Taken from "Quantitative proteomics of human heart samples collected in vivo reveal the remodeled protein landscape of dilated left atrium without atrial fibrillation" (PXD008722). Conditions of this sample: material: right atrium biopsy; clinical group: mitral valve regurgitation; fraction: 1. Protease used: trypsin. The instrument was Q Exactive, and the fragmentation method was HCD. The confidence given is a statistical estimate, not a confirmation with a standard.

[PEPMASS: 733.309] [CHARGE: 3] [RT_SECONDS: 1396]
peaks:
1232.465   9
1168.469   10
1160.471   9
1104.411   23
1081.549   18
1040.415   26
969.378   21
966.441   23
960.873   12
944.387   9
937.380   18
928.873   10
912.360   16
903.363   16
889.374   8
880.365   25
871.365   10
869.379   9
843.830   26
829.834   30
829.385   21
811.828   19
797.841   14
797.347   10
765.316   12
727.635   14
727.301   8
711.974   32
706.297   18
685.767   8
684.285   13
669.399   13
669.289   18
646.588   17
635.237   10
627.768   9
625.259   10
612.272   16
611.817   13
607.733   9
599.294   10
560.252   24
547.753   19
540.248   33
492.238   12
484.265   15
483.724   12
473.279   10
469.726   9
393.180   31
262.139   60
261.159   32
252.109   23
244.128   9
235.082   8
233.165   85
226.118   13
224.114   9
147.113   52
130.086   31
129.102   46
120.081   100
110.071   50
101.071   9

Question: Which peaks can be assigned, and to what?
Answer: 101.071 -> Q immonium, 110.071 -> H immonium, 120.081 -> F immonium, 129.102 -> y1-H2O, 130.086 -> y1-NH3, 147.113 -> y1, 224.114 -> internal NH-CO, 233.165 -> a2, 244.128 -> y2-H2O, 252.109 -> internal NH, 261.159 -> b2, 262.139 -> y2, 393.180 -> y3, 483.724 -> b8^2+, 540.248 -> y4, 547.753 -> b9^2+, 599.294 -> b5, 607.733 -> y9-H2O^2+, 627.768 -> b10^2+, 646.588 -> y15^3+, 669.289 -> y5, 684.285 -> y16^3+, 711.974 -> p-CH4SO^3+, 727.301 -> p-H2O^3+, 727.635 -> p-NH3^3+, 765.316 -> b12^2+, 797.347 -> y6, 811.828 -> y13-CH4SO^2+, 829.385 -> b7, 829.834 -> b13^2+, 843.830 -> y13^2+, 880.365 -> y14-CH4SO^2+, 903.363 -> b14^2+, 912.360 -> y14^2+, 937.380 -> y15-CH4SO^2+, 944.387 -> y7, 960.873 -> y15-NH3^2+, 966.441 -> b8, 969.378 -> y15^2+, 1040.415 -> y8-CH4SO, 1104.411 -> y8, 1168.469 -> y9-CH4SO, 1232.465 -> y9

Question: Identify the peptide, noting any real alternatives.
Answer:
1. FLNHSTEHQC[Carbamidomethyl]M[Oxidation]QEFMDK 99%